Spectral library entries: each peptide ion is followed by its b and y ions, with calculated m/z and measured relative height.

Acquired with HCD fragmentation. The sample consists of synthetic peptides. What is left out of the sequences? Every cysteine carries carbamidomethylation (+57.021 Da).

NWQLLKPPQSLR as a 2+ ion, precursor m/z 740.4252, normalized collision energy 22
175.1190 4 y1
288.2030 1 y2
301.1295 6 b2
349.2032 1 y6++
429.1881 20 b3
542.2722 32 b4
590.3641 13 y10++
600.3464 3 y5
655.3562 31 b5
683.4037 5 y11++
697.3992 100 y6
783.4512 9 b6
825.4941 23 y7
880.5040 1 b7
938.5782 15 y8
1051.6622 9 y9
1179.7208 3 y10
1305.7313 1 b11

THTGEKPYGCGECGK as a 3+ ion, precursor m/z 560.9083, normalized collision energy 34
147.1128 19 y1
204.1343 15 y2
239.1139 100 b2
340.1616 12 b3
364.1649 21 y3
493.2075 8 y4
514.2022 19 y9++
526.2256 7 b5
550.2290 14 y5
578.2497 13 y10++
671.2817 18 y12++
710.2596 10 y6
721.8056 64 y13++
767.2811 51 y7
930.3444 25 y8
1027.3972 81 y9

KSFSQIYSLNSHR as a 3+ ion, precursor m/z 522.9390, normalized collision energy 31
175.1190 83 y1
200.1086 10 y3++
312.1779 29 y2
313.6721 12 y5++
357.1881 18 y6++
399.2099 17 y3
438.7198 19 y7++
513.2528 88 y4
578.2933 46 b5
626.3369 45 y5
676.3413 30 y11++
691.3774 61 b6
713.3689 100 y6
719.8573 22 y12++
876.4323 56 y7
941.4727 17 b8

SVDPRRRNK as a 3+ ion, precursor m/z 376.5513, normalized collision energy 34
147.1128 14 y1
187.1077 25 b2
302.1347 12 b3
413.7596 100 y6++
434.2490 12 b7++
471.2730 9 y7++
520.8073 6 y8++

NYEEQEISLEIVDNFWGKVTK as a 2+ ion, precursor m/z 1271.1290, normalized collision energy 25
278.1135 17 b2
347.2289 29 y3
407.1561 25 b3
532.3453 32 y5
793.2999 94 b6
906.3840 85 b7
979.5359 100 y8
1003.5333 25 y17++
1068.0546 20 y18++
1094.5629 53 y9
1132.5759 47 y19++
1193.6313 88 y10
1306.7155 60 y11
1435.7579 77 y12
1562.7220 23 b13
1635.8740 76 y14

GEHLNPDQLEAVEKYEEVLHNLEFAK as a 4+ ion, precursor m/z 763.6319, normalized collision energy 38
147.1128 49 y1
183.1128 14 y3++
187.0713 3 b2
218.1499 25 y2
219.1108 4 b4++
324.1302 100 b3
324.6586 8 b6++
365.2183 29 y3
382.1721 17 b7++
429.7271 22 y7++
437.2143 44 b4
446.2014 23 b8++
502.7434 12 b9++
551.2573 87 b5
567.2647 7 b10++
602.7833 4 b11++
607.3450 18 y5
640.3351 4 y16+++
721.3879 41 y6
746.3776 13 y12++
810.4250 16 y13++
834.4235 6 y21+++
858.4468 46 y7
874.9464 12 y14++
891.3955 46 b8
924.4805 8 y15++
959.9991 6 y16++
971.5309 21 y8
1004.4796 12 b9
1024.5204 10 y17++
1070.5994 11 y9
1133.5222 8 b10
1199.6418 9 y10
1204.5593 8 b11
1328.6844 16 y11
1491.7478 12 y12

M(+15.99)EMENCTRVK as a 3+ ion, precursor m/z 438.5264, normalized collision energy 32
147.1128 84 y1
246.1812 17 y2
277.0853 22 b2
332.1840 40 y5++
389.2054 47 y6++
402.2823 30 y3
453.7267 52 y7++
503.3300 100 y4
519.2469 79 y8++
583.7682 17 y9++
663.3607 66 y5
777.4036 77 y6
906.4462 36 y7

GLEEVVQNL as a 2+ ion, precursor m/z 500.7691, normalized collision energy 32
132.1019 100 y1
171.1128 64 b2
246.1448 39 y2
300.1554 24 b3
374.2034 15 y3
429.1980 30 b4
473.2718 16 y4
528.2664 49 b5
627.3348 19 b6

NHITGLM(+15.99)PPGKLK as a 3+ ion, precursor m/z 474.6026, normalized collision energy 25
147.1128 1 y1
252.1091 11 b2
318.6768 8 b6++
320.2130 27 y6++
365.1932 7 b3
392.1945 19 b7++
393.7307 6 y7++
445.3133 2 y4
466.2408 3 b4
478.7835 2 y9++
523.2623 14 b5
529.3074 6 y10++
542.3661 17 y5
585.8494 6 y11++
636.3464 66 b6
638.3475 3 b12++
639.4188 100 y6
783.3818 12 b7
786.4542 3 y7

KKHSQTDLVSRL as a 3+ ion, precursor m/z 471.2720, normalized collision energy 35
129.1022 18 b2++
132.1019 2 y1
237.6554 2 y4++
241.1477 5 b4++
257.1972 8 b2
288.2030 2 y2
294.1974 1 y5++
305.1770 2 b5++
355.7008 6 b6++
375.2350 59 y3
394.2561 4 b3
413.2143 23 b7++
466.2640 2 y8++
469.7563 11 b8++
474.3035 100 y4
481.2881 2 b4
519.2905 1 b9++
578.3094 8 y10++
587.3875 54 y5
609.3467 4 b5
642.3569 5 y11++
702.4145 38 y6
710.3944 1 b6
803.4622 23 y7
825.4213 6 b7
931.5208 2 y8
938.5054 3 b8
1018.5527 5 y9

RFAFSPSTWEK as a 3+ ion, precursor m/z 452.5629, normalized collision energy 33
147.1128 26 y1
276.1554 13 y2
304.1768 8 b2
305.1608 6 b5++
374.1872 37 y6++
375.2139 67 b3
462.2347 19 y3
522.2823 100 b4
563.2824 21 y4
609.3143 47 b5
650.3144 49 y5
747.3672 43 y6
834.3992 5 y7

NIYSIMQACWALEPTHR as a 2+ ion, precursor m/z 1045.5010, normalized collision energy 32
175.1190 14 y1
228.1343 52 b2
312.1779 6 y2
391.1976 27 b3
413.2256 2 y3
478.2296 24 b4
510.2783 100 y4
591.3137 7 b5
639.3209 32 y5
722.3542 6 b6
750.3477 9 y12++
752.4050 27 y6
823.4421 33 y7
850.4058 10 y14++
850.4128 10 b7
921.4499 8 b8
931.9374 16 y15++
988.4795 2 y16++
1009.5214 27 y8
1169.5520 47 y9
1240.5891 52 y10
1368.6477 39 y11
1499.6882 40 y12
1612.7723 5 y13
1699.8043 9 y14